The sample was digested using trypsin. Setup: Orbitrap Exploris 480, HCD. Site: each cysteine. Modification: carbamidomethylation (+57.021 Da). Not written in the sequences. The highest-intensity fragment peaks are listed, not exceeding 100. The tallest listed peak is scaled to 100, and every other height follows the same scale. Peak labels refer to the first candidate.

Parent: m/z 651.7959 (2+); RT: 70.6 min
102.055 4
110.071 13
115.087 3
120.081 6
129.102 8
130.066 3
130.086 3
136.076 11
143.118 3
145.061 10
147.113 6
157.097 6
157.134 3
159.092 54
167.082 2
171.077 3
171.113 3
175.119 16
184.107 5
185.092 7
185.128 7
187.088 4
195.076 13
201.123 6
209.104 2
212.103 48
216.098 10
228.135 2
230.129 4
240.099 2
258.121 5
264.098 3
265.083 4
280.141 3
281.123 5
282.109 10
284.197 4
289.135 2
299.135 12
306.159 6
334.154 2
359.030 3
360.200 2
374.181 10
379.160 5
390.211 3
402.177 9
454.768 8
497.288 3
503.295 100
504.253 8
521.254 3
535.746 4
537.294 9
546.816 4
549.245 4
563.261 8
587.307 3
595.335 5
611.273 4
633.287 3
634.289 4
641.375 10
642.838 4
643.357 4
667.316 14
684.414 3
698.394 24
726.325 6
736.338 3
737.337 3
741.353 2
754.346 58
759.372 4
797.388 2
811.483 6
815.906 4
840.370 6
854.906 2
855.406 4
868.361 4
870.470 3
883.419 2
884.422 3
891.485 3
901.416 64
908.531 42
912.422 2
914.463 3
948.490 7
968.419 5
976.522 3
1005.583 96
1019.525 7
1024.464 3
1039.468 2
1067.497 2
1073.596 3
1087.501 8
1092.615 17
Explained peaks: 120.081 is immonium F | 136.076 is immonium Y | 145.061 is b2 | 159.092 is immonium W | 175.119 is y1 | 216.098 is b3 | 374.181 is a4 | 390.211 is y3 | 402.177 is b4 | 504.253 is y4 | 521.254 is a5 | 549.245 is b5 | 667.316 is y5 | 736.338 is y6-H2O | 754.346 is y6 | 901.416 is y7 | 1087.501 is y8
Potential peptides:
1. SGAWFSYNSQR [confident]
Calculated monoisotopic mass: 1301.5789 Da
Error: -1.3 ppm
Explained intensity: 30%
Bond coverage: 8 of 10
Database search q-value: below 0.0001
Order taken from the database: S1-G2, S9-Q10
Probably mixed in: EDDIRPCVGANYCLDR (3+, m/z 651.62): 563.261 is y4 | 726.325 is y5 | 840.370 is y6 | 968.419 is y8 | 1067.497 is y9